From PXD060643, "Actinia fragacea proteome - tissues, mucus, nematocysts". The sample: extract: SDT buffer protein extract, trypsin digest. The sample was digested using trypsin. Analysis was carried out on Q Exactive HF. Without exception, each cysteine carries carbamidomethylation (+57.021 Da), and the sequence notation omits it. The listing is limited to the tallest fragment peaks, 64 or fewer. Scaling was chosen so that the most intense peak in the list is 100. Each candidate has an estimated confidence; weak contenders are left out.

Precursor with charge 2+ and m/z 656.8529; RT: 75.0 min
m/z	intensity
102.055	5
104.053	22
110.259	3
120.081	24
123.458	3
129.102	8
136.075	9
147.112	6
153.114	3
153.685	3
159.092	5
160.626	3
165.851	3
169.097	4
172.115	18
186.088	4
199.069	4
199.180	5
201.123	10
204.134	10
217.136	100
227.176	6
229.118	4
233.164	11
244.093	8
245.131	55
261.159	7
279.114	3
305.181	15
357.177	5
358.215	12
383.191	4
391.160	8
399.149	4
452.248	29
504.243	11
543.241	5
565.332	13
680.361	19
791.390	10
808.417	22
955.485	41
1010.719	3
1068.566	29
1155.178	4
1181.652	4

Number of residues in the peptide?
Number of residues: 11.

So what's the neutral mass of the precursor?
A neutral mass of 1311.691 Da follows from (m/z − 1.00728) × 2.

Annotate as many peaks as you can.
104.053 -> imm(M), 120.081 -> imm(F), 129.102 -> y1-H2O, 147.112 -> y1, 199.180 -> int LL-CO, 201.123 -> int DI-CO, 204.134 -> y2, 217.136 -> a2, 227.176 -> int LL, 229.118 -> int DI, 233.164 -> int LF-CO, 244.093 -> int QD, 245.131 -> b2, 261.159 -> int LF, 305.181 -> y3, 357.177 -> int QDI, 358.215 -> b3, 391.160 -> int FQD, 452.248 -> y4, 504.243 -> int LFQD, 565.332 -> y5, 680.361 -> y6, 791.390 -> y7-NH3, 808.417 -> y7, 955.485 -> y8, 1068.566 -> y9, 1181.652 -> y10

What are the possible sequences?
- MLLFQDIFTGK 99%

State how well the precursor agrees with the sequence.
We calculate m/z 656.8521, so the error is +1.2 ppm.

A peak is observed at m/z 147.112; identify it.
Peak at m/z 147.112, assigned y1: the last residue (K), charge 1+.

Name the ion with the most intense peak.
Assignment for m/z 217.136: a2, i.e. the first 2 residues (ML), charge 1+, minus CO.

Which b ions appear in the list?
b2 and b3.